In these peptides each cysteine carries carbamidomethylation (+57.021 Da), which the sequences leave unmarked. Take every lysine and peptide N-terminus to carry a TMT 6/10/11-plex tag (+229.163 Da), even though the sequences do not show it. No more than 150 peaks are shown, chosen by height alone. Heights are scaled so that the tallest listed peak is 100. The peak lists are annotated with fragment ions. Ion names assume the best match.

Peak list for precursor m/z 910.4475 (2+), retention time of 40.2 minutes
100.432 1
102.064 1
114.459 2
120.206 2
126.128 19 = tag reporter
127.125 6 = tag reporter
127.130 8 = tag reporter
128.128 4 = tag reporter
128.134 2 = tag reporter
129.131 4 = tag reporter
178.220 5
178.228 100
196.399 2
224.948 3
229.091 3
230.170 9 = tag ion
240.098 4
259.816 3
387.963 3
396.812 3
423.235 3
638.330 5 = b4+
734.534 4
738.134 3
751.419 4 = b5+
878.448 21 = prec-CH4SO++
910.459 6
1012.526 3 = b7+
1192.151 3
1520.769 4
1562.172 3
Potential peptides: {"GYTSIFNM[Oxidation]ETQQR": "probable"}
Molecular formula: C75[13C]4H123N20[15N]O26S
Explained intensity: 36%
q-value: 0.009
From protein: Striatin (Strn, P70483)
Position in protein: 637-649
Residues whose order the peaks leave open: G1-S4, F6-N7, M8-R13

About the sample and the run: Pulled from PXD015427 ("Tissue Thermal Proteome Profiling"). Organism(s): Rattus norvegicus. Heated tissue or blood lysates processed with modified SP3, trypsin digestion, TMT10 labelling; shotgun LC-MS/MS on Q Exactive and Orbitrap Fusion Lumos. Protein cleavage by trypsin. The peptide ions were fragmented by HCD.